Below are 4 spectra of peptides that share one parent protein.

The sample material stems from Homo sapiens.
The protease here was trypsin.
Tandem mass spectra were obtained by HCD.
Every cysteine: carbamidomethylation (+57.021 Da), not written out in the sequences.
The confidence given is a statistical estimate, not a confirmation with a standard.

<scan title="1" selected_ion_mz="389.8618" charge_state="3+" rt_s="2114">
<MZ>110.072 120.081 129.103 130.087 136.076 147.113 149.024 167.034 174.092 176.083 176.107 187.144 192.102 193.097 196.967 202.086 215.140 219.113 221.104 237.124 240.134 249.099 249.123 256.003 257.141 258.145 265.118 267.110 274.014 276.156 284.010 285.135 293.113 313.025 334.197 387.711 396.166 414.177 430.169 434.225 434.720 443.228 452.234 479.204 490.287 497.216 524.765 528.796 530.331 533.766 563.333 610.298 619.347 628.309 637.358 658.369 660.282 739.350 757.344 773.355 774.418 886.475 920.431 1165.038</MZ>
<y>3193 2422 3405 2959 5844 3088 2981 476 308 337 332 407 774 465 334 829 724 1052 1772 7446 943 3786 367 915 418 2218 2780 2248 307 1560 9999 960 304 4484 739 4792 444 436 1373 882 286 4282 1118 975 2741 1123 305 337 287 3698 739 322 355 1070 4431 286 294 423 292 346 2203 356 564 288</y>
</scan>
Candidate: TYQ[+0.9840]HFTLEK
Confidence: high, 99%
Matched peaks: 147.113: y1, 276.156: y2, 490.287: y4, 637.358: y5, 774.418: y6, 387.711: y6^2, 452.234: y7^2, 533.766: y8^2, 265.118: b2, 129.103: y1-H2O, 130.087: y1-NH3, 258.145: y2-H2O, 619.347: y5-H2O, 443.228: y7-H2O^2, 524.765: y8-H2O^2, 660.282: b5-H2O, 237.124: a2, 187.144: internal TL-CO, 215.140: internal TL, 249.123: internal FT, 257.141: internal HF-CO, 267.110: internal Q[+0.9840]H, 285.135: internal HF, 293.113: internal YQ[+0.9840], 414.177: internal Q[+0.9840]HF, 430.169: internal YQ[+0.9840]H, 110.072: imm H, 120.081: imm F, 136.076: imm Y

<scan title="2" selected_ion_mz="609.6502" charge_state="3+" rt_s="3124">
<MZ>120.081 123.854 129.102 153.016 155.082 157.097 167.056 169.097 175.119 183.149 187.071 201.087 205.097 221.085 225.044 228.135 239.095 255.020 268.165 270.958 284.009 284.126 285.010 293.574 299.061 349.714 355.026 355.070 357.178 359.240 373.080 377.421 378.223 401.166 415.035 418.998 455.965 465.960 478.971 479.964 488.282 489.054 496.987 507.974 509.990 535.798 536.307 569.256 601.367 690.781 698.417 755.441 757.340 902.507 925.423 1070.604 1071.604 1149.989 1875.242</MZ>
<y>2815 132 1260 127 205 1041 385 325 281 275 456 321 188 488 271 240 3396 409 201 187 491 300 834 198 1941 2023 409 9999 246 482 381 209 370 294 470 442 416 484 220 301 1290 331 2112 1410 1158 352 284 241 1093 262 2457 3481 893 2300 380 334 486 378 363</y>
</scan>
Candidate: GVAEGEVDPAFGPLEALR
Confidence: high, 99%
Matched peaks: 175.119: y1, 359.240: y3, 488.282: y4, 601.367: y5, 698.417: y6, 349.714: y6^2, 755.441: y7, 378.223: y7^2, 902.507: y8, 1070.604: y10, 535.798: y10^2, 157.097: b2, 228.135: b3, 357.178: b4, 757.340: b8, 925.423: b10, 129.102: a2, 155.082: internal GP, 169.097: internal PA, 187.071: internal EG, 201.087: internal AE, 205.097: internal FG, 268.165: internal GPL, 284.126: internal DPA, 401.166: internal GEVD, 120.081: imm F

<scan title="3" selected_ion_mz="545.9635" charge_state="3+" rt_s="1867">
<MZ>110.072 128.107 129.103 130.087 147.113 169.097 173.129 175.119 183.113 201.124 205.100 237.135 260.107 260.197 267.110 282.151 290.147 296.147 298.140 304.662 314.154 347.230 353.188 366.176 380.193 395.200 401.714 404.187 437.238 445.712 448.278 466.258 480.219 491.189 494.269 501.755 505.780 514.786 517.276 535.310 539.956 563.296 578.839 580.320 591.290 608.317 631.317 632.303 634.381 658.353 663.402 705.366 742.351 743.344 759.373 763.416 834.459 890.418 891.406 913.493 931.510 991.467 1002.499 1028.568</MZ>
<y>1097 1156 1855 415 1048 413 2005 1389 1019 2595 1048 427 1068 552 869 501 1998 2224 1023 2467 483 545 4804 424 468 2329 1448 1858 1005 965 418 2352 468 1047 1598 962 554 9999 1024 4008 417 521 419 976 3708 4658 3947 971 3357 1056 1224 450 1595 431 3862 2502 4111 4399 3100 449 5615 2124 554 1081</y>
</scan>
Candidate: KEHVNPPAEVSTSLK
Confidence: high, 99%
Matched peaks: 147.113: y1, 260.197: y2, 347.230: y3, 448.278: y4, 535.310: y5, 634.381: y6, 763.416: y7, 834.459: y8, 931.510: y9, 466.258: y9^2, 1028.568: y10, 514.786: y10^2, 395.200: b3, 494.269: b4, 608.317: b5, 304.662: b5^2, 705.366: b6, 353.188: b6^2, 401.714: b7^2, 437.238: b8^2, 1002.499: b9, 501.755: b9^2, 129.103: y1-H2O, 130.087: y1-NH3, 913.493: y9-H2O, 505.780: y10-H2O^2, 563.296: y11-NH3^2, 591.290: b5-NH3, 296.147: b5-NH3^2, 580.320: a5, 539.956: p-H2O^3, 169.097: internal PA, 173.129: internal SL-CO, 183.113: internal SL-H2O, 201.124: internal SL, 237.135: internal HV, 267.110: internal EH, 298.140: internal PAE, 366.176: internal EHV, 380.193: internal NPPA, 480.219: internal EHVN, 110.072: imm H

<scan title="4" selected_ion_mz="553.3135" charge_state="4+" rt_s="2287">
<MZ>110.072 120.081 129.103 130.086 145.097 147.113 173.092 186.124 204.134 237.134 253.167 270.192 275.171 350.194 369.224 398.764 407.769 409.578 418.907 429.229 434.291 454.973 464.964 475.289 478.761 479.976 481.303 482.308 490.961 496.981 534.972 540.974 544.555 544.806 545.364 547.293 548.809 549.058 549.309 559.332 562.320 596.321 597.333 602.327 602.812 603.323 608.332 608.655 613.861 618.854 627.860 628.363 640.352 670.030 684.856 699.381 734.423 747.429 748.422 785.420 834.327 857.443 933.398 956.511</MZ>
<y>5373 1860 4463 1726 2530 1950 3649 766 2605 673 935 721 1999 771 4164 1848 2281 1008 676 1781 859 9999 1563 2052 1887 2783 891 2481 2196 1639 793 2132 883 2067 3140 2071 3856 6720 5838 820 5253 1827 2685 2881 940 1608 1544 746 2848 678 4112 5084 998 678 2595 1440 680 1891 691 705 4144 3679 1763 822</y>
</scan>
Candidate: IRFKPSLFQHVGTHSSLAGK
Confidence: high, 99%
Matched peaks: 147.113: y1, 204.134: y2, 275.171: y3, 475.289: y5, 562.320: y6, 699.381: y7, 350.194: y7^2, 857.443: y9, 429.229: y9^2, 956.511: y10, 478.761: y10^2, 547.293: y11^2, 684.856: y13^2, 270.192: b2, 545.364: b4, 559.332: b9^2, 627.860: b10^2, 418.907: b10^3, 608.332: b16^3, 129.103: y1-H2O, 130.086: y1-NH3, 186.124: y2-H2O, 602.812: y12-NH3^2, 253.167: b2-NH3, 618.854: b10-H2O^2, 747.429: b13-H2O^2, 548.809: p-H2O^4, 549.058: p-NH3^4, 237.134: internal HV, 110.072: imm H, 120.081: imm F, 549.309: p-NH3^4 iso1, 628.363: b10^2 iso1

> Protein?
Alpha-1,3-mannosyl-glycoprotein 4-beta-N-acetylglucosaminyltransferase B (MGAT4B, Q9UQ53).

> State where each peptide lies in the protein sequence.
IRFKPSLFQHVGTHSSLAGK (359-378), KEHVNPPAEVSTSLK (394-408), TYQHFTLEK (409-417), GVAEGEVDPAFGPLEALR (509-526).

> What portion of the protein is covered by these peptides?
Coverage by residue: 62 of 548 (11%).